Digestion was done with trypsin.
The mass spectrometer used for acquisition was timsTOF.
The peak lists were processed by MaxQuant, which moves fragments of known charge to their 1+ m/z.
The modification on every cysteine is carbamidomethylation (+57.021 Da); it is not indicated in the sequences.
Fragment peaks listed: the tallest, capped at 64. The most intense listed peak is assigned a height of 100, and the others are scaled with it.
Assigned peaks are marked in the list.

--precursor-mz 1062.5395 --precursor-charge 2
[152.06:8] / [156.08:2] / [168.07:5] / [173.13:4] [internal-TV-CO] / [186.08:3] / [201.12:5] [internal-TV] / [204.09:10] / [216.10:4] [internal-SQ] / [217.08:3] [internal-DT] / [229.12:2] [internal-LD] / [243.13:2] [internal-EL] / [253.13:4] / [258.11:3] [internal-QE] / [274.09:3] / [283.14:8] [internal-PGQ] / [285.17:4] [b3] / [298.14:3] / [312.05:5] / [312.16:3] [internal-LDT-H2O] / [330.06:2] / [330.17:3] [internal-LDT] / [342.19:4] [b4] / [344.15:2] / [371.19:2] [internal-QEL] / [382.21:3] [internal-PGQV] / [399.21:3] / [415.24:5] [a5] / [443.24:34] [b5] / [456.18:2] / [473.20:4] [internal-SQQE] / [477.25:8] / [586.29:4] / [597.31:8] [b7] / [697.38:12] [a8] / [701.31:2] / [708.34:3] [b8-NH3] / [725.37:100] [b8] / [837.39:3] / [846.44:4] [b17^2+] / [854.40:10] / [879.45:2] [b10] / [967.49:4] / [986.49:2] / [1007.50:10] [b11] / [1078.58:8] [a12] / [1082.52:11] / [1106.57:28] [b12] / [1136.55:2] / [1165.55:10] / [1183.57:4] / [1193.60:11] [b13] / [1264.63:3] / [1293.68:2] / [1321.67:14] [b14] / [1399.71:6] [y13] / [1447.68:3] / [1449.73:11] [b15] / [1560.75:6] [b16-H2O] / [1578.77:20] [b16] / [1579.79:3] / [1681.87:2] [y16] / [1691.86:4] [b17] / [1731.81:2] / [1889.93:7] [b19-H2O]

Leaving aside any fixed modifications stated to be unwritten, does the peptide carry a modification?
Nope.

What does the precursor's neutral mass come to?
It is 2123.064 Da, since (m/z − 1.00728) × 2 gives that value.

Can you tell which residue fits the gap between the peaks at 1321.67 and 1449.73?
Measured gap 128.06 versus residue mass 128.06: a match to glutamine (Q).

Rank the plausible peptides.
RGAGTPGQPGQVSQQELDTVV (confident, 99%)

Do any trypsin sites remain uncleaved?
1, after R1.

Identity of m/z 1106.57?
The m/z 1106.57 peak is b12, meaning the first 12 residues (RGAGTPGQPGQV), charge 1+.